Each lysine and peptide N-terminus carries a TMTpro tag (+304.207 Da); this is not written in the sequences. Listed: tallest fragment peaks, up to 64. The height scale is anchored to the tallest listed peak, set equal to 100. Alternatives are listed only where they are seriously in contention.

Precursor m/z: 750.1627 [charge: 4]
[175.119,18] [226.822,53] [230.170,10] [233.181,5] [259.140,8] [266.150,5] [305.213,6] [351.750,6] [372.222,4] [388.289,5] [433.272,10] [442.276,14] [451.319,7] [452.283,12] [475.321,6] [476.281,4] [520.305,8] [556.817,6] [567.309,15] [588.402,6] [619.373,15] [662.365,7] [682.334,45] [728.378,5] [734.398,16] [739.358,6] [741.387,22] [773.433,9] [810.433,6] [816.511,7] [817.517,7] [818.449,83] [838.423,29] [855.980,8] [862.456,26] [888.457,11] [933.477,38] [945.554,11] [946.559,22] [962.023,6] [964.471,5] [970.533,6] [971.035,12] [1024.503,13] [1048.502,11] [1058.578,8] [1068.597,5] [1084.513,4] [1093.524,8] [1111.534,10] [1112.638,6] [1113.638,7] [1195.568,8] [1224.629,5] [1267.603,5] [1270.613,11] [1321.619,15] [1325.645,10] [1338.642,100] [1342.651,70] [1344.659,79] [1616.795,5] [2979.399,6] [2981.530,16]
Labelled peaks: 175.119 y1, 442.276 y4, 773.433 y7, 888.457 y8, 855.980 y13^2+, 1068.597 y17^2+, 433.272 b1, 520.305 b2, 619.373 b3, 734.398 b4, 862.456 b5, 1058.578 b7, 970.533 b12^2+, 962.023 b12-NH3^2+, 305.213 intact tag, 971.035 b12^2+ isotope
Peptide call: QSVDQPVQTGYKAVDSMIPIGR
Probability correct: 0.99
Cleavages seen: 12 of 21
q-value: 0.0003
Precursor neutral mass: 2996.622 Da
Likely interfering peptide: FDDGVWSLTR [z=2] - 476.281 y4, 567.309 b2, 662.365 y5, 682.334 b3, 739.358 b4, 818.449 y7, 838.423 b5, 933.477 y8, 1024.503 b6, 1048.502 y9, 1111.534 b7

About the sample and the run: Peptides were generated by digestion with trypsin. What were the spectra measured on? Orbitrap Fusion Lumos.